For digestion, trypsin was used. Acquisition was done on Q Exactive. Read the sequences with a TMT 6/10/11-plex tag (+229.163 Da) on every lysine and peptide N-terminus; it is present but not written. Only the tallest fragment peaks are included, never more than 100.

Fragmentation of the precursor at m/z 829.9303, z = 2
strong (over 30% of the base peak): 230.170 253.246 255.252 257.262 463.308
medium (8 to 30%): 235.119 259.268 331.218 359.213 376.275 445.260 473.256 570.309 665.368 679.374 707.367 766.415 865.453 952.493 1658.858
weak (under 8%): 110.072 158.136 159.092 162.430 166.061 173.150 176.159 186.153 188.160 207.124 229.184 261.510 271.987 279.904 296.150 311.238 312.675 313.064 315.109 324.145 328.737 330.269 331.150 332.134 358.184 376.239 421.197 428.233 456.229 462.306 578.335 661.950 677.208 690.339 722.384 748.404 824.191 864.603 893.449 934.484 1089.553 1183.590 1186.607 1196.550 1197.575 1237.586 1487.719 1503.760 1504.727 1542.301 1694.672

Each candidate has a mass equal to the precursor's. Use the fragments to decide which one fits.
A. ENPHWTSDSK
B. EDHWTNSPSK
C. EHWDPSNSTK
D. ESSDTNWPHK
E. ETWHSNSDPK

Option: A; peptide: ENPHWTSDSK. Matched b and y ions per candidate: 14 for A, 4 for B, 2 for C, 2 for D and 2 for E.

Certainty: 99%
Ion assignments:
| m/z | ion |
|---|---|
| 110.072 | Imm-H |
| 159.092 | Imm-W |
| 230.170 | tag ion |
| 331.218 | a1+ |
| 359.213 | b1+ |
| 376.275 | y1+ |
| 421.197 | internal-PHW |
| 445.260 | a2+ |
| 456.229 | b2-NH3+ |
| 463.308 | y2+ |
| 473.256 | b2+ |
| 570.309 | b3+ |
| 578.335 | y3+ |
| 665.368 | y4+ |
| 679.374 | a4+ |
| 690.339 | b4-NH3+ |
| 707.367 | b4+ |
| 748.404 | y5-H2O+ |
| 766.415 | y5+ |
| 865.453 | a5+ |
| 893.449 | b5+ |
| 934.484 | y6-H2O+ |
| 952.493 | y6+ |
| 1089.553 | y7+ |
| 1186.607 | y8+ |
| 1196.550 | b8+ |
| 1658.858 | parent+ |